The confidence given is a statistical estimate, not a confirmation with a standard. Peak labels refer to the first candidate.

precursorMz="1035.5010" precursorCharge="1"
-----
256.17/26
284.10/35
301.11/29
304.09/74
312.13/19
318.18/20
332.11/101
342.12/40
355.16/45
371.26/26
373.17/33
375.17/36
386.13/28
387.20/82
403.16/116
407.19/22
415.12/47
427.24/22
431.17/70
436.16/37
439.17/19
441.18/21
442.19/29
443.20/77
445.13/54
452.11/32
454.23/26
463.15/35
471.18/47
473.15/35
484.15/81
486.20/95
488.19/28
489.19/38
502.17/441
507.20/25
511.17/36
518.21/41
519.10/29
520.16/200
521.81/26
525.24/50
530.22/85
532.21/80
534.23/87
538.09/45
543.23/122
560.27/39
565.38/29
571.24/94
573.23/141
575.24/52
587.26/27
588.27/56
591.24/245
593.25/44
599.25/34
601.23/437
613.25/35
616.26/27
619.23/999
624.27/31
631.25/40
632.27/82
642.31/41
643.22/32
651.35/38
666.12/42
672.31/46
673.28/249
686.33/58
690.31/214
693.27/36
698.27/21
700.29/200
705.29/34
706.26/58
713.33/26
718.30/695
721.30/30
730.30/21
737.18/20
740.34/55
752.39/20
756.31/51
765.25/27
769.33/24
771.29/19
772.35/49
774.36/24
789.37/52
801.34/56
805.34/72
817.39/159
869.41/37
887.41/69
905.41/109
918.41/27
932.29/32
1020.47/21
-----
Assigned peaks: b3 +SED = 332.11; b4 +M = 463.15; b5 +G = 520.16; b6 +V = 619.23; b7 +V = 718.30; b5-H2O = 502.17; b6-H2O = 601.23; b7-H2O = 700.29; a6 = 591.24; a7 = 690.31; int(GVV) = 256.17; int(DMG) = 304.09; int(DMGV) = 403.16
Putative peptide: SEDMGVVVSL (confident, 99%)
Modifications: none
Elemental formula: C43H74N10O17S
Explained intensity: 47%
Bond coverage: 5 of 9
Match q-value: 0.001
Organism: Homo sapiens
Observed mass: 1034.494 Da

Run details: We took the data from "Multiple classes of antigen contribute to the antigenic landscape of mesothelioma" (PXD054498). The sample was taken from Homo sapiens. Sample conditions: material: pleural effusion cells; clinical group: epithelioid malignant pleural mesothelioma; extract: HLA class I peptides (W6/32 immunoprecipitation). The experiment did not involve protease digestion of the sample. Instrument of acquisition: Bruker Daltonics timsTOF series.